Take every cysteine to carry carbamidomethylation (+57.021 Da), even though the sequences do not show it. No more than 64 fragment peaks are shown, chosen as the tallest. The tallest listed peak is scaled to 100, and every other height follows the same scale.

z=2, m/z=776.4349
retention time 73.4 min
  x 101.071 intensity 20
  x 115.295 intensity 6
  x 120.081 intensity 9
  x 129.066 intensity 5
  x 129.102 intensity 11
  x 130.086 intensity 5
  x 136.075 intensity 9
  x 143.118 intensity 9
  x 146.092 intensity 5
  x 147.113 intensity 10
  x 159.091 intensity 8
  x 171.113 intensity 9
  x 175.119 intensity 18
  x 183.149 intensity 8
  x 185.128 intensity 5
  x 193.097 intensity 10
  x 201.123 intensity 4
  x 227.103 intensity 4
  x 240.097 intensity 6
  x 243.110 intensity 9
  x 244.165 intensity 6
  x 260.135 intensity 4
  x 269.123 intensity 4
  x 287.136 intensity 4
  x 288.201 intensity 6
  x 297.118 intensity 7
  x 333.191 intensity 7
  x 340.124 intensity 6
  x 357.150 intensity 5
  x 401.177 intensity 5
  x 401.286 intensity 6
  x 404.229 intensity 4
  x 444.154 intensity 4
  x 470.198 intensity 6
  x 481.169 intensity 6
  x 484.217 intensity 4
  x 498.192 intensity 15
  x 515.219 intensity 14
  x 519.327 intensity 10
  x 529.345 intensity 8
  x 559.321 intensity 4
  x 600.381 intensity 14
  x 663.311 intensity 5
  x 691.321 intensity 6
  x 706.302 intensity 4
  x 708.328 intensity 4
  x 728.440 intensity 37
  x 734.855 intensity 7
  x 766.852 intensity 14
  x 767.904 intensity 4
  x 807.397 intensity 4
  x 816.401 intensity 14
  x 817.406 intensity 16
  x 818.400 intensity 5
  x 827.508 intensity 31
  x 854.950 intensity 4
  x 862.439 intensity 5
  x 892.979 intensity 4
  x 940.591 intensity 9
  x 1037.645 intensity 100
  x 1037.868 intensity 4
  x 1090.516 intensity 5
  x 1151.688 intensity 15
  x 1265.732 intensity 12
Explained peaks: 175.119 = y1; 288.201 = y2; 401.286 = y3; 529.345 = y4; 600.381 = y5; 728.440 = y6; 827.508 = y7; 940.591 = y8; 1037.645 = y9; 519.327 = y9²⁺; 1151.688 = y10; 1265.732 = y11; 287.136 = b3; 401.177 = b4; 515.219 = b5; 269.123 = b3-H2O; 498.192 = b5-NH3; 708.328 = b7-NH3; 807.397 = b8-NH3; 243.110 = int. QN; 357.150 = int. QNN; 101.071 = Q immonium
Match: ASQNNPIVQAQLLR
Confidence: 99%
Modified residues: none
Theoretical neutral mass: 1550.8529 Da
Explained intensity: 56%
Bond coverage: 11 of 13
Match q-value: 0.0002
Order not shown by the fragments: A1-Q3

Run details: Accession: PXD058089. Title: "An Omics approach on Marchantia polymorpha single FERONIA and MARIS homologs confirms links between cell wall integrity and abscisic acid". Sample organism: Marchantia polymorpha. Sample details: run type: fraction series; material: thallus with rhizoids; pooled conditions: Tak-1, Tak-2, Mpfer-1, Mpmri-1; extract: strong cation exchange fractionation; fraction: SCX fraction 6. The proteins had been digested by trypsin. The fragmentation method was HCD, and the measurements were made on Q Exactive Plus.